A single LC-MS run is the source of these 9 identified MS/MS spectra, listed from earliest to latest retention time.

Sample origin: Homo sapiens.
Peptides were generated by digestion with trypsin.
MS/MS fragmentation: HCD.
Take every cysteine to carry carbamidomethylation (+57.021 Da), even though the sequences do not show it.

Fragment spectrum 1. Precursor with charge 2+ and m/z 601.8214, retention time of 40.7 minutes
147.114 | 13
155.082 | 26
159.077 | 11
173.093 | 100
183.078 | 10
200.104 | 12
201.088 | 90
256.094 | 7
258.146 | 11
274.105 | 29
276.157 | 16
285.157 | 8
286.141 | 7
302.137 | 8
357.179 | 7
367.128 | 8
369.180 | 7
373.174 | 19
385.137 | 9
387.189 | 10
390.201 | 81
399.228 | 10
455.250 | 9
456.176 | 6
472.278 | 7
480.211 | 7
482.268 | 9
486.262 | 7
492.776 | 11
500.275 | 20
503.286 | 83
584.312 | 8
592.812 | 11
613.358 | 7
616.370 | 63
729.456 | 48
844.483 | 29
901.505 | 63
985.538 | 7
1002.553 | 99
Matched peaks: y1 at 147.114 | y2 at 276.157 | y3 at 390.201 | y4 at 503.286 | y5 at 616.370 | y6 at 729.456 | y7 at 844.483 | y8 at 901.505 | y9 at 1002.553 | b2 at 201.088 | b3 at 302.137 | y2-H2O at 258.146 | y3-NH3 at 373.174 | y4-NH3 at 486.262 | y9-H2O++ at 492.776 | b2-H2O at 183.078 | b5-H2O at 456.176 | a2 at 173.093 | parent-H2O++ at 592.812 | int. TG at 159.077 | int. TGD-H2O at 256.094 | int. TGD at 274.105 | int. GDL at 286.141 | int. INE at 357.179 | int. TGDL at 387.189 | int. GDLL at 399.228
Candidates, best first: {"AQ(deam)TGDLLINEK": 0.99}
Mods: deamidation on Q2 | Share of listed intensity explained: 86% | Source protein: Protocadherin beta-16 (PCDHB16, Q9NRJ7) | Residues the ladder does not order: A1-Q2

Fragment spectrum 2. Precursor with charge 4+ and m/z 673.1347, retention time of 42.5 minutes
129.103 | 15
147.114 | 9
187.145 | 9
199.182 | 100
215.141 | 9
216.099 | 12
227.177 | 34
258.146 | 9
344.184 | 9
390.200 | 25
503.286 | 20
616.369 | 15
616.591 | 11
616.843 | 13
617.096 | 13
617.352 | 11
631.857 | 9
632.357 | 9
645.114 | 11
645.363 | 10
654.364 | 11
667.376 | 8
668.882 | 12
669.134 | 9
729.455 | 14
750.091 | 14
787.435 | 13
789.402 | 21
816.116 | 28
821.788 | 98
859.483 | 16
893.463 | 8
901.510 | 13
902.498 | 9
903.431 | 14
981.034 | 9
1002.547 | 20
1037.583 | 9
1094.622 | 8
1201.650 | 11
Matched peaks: y1 at 147.114 | y3 at 390.200 | y4 at 503.286 | y5 at 616.369 | y6 at 729.455 | y8 at 901.510 | y9 at 1002.547 | y11 at 1201.650 | y20+++ at 750.091 | y22+++ at 821.788 | y22++++ at 616.591 | y23+++ at 859.483 | b2 at 227.177 | b18++ at 981.034 | b18+++ at 654.364 | b19++ at 1037.583 | y1-H2O at 129.103 | y2-H2O at 258.146 | a2 at 199.182 | parent-NH3++++ at 668.882 | int. SQ at 216.099 | y22++++ M+1 at 616.843 | y22++++ M+2 at 617.096 | y22++++ M+3 at 617.352 | parent-NH3++++ M+1 at 669.134
Candidates, best first: {"IISQGNKQHLQLKAQTGDLLINEK": 0.90}
Mods: none | Share of listed intensity explained: 75% | Source protein: Protocadherin beta-16 (PCDHB16, Q9NRJ7) | Residues the ladder does not order: S3-Q4, G5-K13, A14-Q15, G17-D18, N22-E23

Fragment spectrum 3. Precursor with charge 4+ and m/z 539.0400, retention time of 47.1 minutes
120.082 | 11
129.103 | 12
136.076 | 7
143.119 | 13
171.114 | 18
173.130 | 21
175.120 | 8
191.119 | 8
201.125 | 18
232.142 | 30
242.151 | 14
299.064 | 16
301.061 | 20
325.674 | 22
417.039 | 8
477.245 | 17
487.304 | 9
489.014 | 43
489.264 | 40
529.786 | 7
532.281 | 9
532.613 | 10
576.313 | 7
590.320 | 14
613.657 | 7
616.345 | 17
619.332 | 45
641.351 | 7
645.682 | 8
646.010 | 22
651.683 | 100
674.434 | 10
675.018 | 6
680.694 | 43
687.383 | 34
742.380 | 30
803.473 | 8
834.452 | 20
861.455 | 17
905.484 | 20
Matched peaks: y1 at 175.120 | y2 at 232.142 | y5++ at 325.674 | y14+++ at 590.320 | y15+++ at 619.332 | y16+++ at 651.683 | y16++++ at 489.014 | y17+++ at 680.694 | b2 at 201.125 | a2 at 173.130 | immonium F at 120.082 | y16++++ M+1 at 489.264
Candidates, best first: {"ISPSSHFRVLIHEFRDGR": 0.90}
Mods: none | Share of listed intensity explained: 51% | Source protein: Protocadherin beta-16 (PCDHB16, Q9NRJ7) | Residues the ladder does not order: S5-E13, F14-D16

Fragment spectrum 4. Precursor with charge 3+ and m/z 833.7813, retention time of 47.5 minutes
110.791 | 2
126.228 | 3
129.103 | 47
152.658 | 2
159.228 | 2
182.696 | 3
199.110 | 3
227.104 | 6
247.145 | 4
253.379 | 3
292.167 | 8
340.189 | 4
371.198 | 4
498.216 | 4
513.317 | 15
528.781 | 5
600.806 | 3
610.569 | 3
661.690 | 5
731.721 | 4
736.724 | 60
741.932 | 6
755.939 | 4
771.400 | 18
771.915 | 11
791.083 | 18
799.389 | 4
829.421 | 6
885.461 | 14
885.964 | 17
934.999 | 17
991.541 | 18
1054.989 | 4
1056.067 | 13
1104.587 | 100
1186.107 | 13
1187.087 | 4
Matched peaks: y4 at 513.317 | y6 at 771.400 | y8++ at 528.781 | y14++ at 885.461 | y15++ at 934.999 | y16++ at 991.541 | y17++ at 1056.067 | y18++ at 1104.587 | y18+++ at 736.724 | y19++ at 1186.107 | y19+++ at 791.083 | b2 at 292.167 | int. PE-CO at 199.110 | int. PE at 227.104 | int. PEL at 340.189 | y14++ M+1 at 885.964
Candidates, best first: {"KYPELVLDKELDREEEPQLR": 0.90}
Mods: none | Share of listed intensity explained: 72% | Source protein: Protocadherin beta-16 (PCDHB16, Q9NRJ7) | Residues the ladder does not order: L7-D12, R13-E14, P17-R20

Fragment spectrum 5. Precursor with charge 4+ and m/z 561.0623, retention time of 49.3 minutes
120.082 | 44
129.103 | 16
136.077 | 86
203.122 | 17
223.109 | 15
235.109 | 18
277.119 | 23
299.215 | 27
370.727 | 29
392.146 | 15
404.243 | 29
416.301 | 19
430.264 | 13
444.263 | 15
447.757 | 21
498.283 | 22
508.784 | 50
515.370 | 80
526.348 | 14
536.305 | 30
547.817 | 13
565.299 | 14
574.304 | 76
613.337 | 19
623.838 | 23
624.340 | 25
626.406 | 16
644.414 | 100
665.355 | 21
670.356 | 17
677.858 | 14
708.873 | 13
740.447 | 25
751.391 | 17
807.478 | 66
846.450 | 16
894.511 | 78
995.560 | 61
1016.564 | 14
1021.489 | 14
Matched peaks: y3 at 416.301 | y4 at 515.370 | y5 at 644.414 | y6 at 807.478 | y6++ at 404.243 | y7 at 894.511 | y7++ at 447.757 | y8 at 995.560 | y8++ at 498.283 | y9++ at 547.817 | y10++ at 613.337 | y11++ at 677.858 | y12++ at 751.391 | b4 at 526.348 | b6 at 740.447 | b6++ at 370.727 | b7++ at 444.263 | b8 at 1016.564 | b8++ at 508.784 | b9++ at 574.304 | b10++ at 623.838 | y1-H2O at 129.103 | y5-H2O at 626.406 | b9-H2O++ at 565.299 | b11-H2O++ at 665.355 | b12-H2O++ at 708.873 | int. FE at 277.119 | int. DFE at 392.146 | immonium F at 120.082 | immonium Y at 136.077 | b10++ M+1 at 624.340
Candidates, best first: {"LRKQVDFEMVTSYEVRIK": 0.99}
Mods: none | Share of listed intensity explained: 86% | Source protein: Protocadherin beta-16 (PCDHB16, Q9NRJ7) | Residues the ladder does not order: L1-Q4, V5-D6, R16-K18

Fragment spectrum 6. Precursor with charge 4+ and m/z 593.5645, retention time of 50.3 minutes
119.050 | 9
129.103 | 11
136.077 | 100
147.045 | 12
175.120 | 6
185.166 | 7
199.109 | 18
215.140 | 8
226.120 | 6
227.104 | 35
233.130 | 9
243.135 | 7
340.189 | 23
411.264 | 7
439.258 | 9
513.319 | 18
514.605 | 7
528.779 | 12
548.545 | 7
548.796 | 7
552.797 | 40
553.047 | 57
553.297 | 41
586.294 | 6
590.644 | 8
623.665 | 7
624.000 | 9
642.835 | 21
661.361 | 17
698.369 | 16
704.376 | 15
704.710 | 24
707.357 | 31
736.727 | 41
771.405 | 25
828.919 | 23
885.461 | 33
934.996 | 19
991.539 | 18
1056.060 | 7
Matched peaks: y1 at 175.120 | y4 at 513.319 | y6 at 771.405 | y8++ at 528.779 | y9++ at 586.294 | y10++ at 642.835 | y11++ at 707.357 | y12+++ at 514.605 | y13++ at 828.919 | y14++ at 885.461 | y14+++ at 590.644 | y15++ at 934.996 | y15+++ at 623.665 | y16++ at 991.539 | y16+++ at 661.361 | y17++ at 1056.060 | y17+++ at 704.376 | y18+++ at 736.727 | y18++++ at 552.797 | a2 at 233.130 | int. PE-CO at 199.109 | int. EL-CO at 215.140 | int. PQ at 226.120 | int. PE at 227.104 | int. EL at 243.135 | int. PEL at 340.189 | int. PELV at 439.258 | immonium Y at 136.077 | y18++++ M+1 at 553.047 | y18++++ M+2 at 553.297 | y15+++ M+1 at 624.000 | y17+++ M+1 at 704.710
Candidates, best first: {"YPELVLDKELDREEEPQLR": 0.99}
Mods: none | Share of listed intensity explained: 90% | Source protein: Protocadherin beta-16 (PCDHB16, Q9NRJ7) | Residues the ladder does not order: R12-E13, P16-L18

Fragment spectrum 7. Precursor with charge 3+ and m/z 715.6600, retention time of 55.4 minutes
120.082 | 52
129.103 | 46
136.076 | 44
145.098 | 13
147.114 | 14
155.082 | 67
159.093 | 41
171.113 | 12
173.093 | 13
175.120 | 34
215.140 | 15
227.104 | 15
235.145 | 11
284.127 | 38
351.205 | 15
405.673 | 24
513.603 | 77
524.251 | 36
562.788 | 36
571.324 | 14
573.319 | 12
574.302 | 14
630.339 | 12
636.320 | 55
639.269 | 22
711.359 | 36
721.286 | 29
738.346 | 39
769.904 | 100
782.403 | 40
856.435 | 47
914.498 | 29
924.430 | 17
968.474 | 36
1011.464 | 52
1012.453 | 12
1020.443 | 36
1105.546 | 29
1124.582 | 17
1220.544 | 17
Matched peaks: y1 at 175.120 | y4 at 524.251 | y5 at 639.269 | y6 at 738.346 | y7 at 924.430 | y8 at 1011.464 | b6 at 721.286 | b9 at 1020.443 | b11 at 1220.544 | immonium Y at 136.076 | immonium W at 159.093
Candidates, best first: {"RGDYDNLEGLSWVDYGER selected as M+1": 0.90}
Mods: none | Share of listed intensity explained: 29% | Source protein: Solute carrier family 12 member 4 (SLC12A4, Q9UP95) | Residues the ladder does not order: R1-N6, L7-G9, Y15-E17

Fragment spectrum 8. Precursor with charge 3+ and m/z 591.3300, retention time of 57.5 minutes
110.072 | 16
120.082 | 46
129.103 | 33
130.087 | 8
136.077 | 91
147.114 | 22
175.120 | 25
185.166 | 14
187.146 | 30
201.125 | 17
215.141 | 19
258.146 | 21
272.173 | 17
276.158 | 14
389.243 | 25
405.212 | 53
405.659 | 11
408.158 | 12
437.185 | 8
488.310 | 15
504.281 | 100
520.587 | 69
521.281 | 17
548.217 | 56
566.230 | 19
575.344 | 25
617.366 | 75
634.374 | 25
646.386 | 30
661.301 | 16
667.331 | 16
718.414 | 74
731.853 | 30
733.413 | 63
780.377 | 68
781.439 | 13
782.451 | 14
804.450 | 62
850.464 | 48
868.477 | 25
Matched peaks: y1 at 147.114 | y2 at 276.158 | y3 at 389.243 | y4 at 488.310 | y5 at 575.344 | y6 at 646.386 | y7 at 733.413 | y8 at 804.450 | b5 at 521.281 | b6 at 634.374 | b7 at 781.439 | b8 at 868.477 | y1-H2O at 129.103 | y1-NH3 at 130.087 | y2-H2O at 258.146 | b8-H2O at 850.464 | immonium H at 110.072 | immonium F at 120.082
Candidates, best first: {"VNIHGIFSVASASVIEK selected as M+1": 0.90}
Mods: none | Share of listed intensity explained: 38% | Source protein: Heat shock 70 kDa protein 4L (HSPA4L, O95757) | Residues the ladder does not order: V1-G5

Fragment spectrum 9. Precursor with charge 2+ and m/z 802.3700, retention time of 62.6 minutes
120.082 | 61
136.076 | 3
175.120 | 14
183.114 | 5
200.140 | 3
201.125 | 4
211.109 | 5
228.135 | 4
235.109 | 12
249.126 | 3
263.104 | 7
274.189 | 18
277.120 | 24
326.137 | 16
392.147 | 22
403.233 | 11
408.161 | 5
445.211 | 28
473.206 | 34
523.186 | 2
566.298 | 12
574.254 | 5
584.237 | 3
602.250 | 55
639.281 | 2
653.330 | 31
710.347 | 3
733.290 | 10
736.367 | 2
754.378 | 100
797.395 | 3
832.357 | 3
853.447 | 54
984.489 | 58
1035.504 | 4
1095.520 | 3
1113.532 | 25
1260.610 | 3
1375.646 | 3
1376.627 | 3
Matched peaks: y1 at 175.120 | y2 at 274.189 | y3 at 403.233 | y4 at 566.298 | y5 at 653.330 | y6 at 754.378 | y7 at 853.447 | y8 at 984.489 | y9 at 1113.532 | y10 at 1260.610 | y6-H2O at 736.367 | y9-H2O at 1095.520 | b2-H2O at 211.109 | b3-H2O at 326.137 | b4-H2O at 473.206 | b5-H2O at 602.250 | b6-H2O at 733.290 | b7-H2O at 832.357 | a2 at 201.125 | int. DF-CO at 235.109 | int. FE-CO at 249.126 | int. DF at 263.104 | int. FE at 277.120 | int. DFE at 392.147 | int. FEM at 408.161 | int. DFEM at 523.186 | immonium F at 120.082 | immonium Y at 136.076
Candidates, best first: {"Q(deam)VDFEMVTSYEVR": 0.85, "something unlisted": 0.15}
Mods: deamidation on Q1 | Share of listed intensity explained: 90% | Source protein: Protocadherin beta-16 (PCDHB16, Q9NRJ7) | Residues the ladder does not order: Q1-D3